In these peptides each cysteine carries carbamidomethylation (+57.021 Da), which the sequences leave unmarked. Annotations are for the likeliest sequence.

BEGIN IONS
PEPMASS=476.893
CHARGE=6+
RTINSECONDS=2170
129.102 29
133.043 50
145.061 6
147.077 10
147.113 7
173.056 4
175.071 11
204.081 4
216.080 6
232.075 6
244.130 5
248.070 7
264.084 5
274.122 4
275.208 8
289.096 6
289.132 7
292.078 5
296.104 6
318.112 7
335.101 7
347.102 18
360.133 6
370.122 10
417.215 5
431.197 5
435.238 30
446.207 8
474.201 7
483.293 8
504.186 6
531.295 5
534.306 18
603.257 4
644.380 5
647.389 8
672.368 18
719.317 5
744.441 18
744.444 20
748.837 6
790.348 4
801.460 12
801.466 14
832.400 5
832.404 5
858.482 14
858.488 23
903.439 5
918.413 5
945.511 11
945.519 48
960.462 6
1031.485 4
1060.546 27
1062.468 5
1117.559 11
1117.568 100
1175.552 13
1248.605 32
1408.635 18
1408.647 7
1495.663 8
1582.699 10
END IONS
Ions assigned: 1117.568 -> y11 | 133.043 -> immonium C(cam) | 945.519 -> y9 | 1248.605 -> y12 | 435.238 -> y3 | 129.102 -> y1-H2O | 1060.546 -> y10 | 858.488 -> y8 | 744.444 -> y6 | 1408.635 -> y13 | 672.368 -> b6 | 534.306 -> y4 | 801.466 -> y7 | 1175.552 -> b12 | 175.071 -> SS internal | 1582.699 -> y15 | 147.077 -> SS-CO internal | 446.207 -> KDAM internal | 647.389 -> y5 | 275.208 -> y2 | 1495.663 -> y14 | 248.070 -> SC internal | 147.113 -> y1 | 335.101 -> SSC internal | 318.112 -> DAM internal | 289.132 -> CK internal | 960.462 -> b9 | 289.096 -> CAG internal | 232.075 -> CA internal | 360.133 -> CAGA internal | 145.061 -> SG internal | 431.197 -> DAMI internal | 644.380 -> a6 | 244.130 -> KD internal | 832.404 -> b7 | 903.439 -> b8 | 264.084 -> CM-CO internal | 292.078 -> CM internal | 274.122 -> IC internal | 173.056 -> GD internal | 1031.485 -> b10 | 204.081 -> CA-CO internal
Putative peptide: IKDAMICAGASGVSSCMGDSGGPLVCKK (99%)
PTMs: only the fixed ones | Theoretical neutral mass: 2855.3108 Da | Share of listed intensity explained: 78% | Bonds covered: 21 of 27 | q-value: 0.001 | Precursor neutral mass: 2855.314 Da

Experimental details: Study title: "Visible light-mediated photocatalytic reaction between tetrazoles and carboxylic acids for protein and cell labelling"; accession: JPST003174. Digestion protease: trypsin. The method of fragmentation was HCD.